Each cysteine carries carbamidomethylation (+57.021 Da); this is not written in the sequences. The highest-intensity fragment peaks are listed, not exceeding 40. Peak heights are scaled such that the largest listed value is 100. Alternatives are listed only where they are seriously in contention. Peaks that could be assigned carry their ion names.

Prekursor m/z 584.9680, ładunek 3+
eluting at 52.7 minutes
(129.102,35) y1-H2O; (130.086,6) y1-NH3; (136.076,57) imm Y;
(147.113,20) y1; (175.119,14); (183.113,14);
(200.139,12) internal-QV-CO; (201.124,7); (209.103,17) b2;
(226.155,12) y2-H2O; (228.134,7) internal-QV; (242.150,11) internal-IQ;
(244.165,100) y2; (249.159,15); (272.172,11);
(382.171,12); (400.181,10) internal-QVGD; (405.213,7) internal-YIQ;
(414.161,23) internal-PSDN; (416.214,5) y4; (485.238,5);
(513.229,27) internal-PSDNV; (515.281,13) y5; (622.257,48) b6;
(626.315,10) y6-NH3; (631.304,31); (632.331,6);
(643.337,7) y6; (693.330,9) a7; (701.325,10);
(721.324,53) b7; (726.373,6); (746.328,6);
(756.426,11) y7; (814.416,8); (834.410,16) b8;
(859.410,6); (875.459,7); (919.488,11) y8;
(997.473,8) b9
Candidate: AHPSDNVLYIQVGDPK
Estimated confidence: confident, 99%
Other contenders: none close
PTMs: none | Monoisotopic mass: 1751.8842 Da | Residues the ladder does not order: A1-H2, P3-N6, G13-D14

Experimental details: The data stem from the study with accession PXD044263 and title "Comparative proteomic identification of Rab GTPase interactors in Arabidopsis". Derived from Arabidopsis thaliana. Recorded for this sample: strain: Col-0; material: roots; treatment: naphthyl acetic acid; dose: 5 µM; time: 3 days after treatment (17 days growth); medium: 0.3x Murashige and Skoog, 1% sucrose, liquid; extract: anti-GFP co-immunoprecipitation of crosslinked microsomes. Proteins were proteolysed with trypsin. Acquisition instrument: Q Exactive.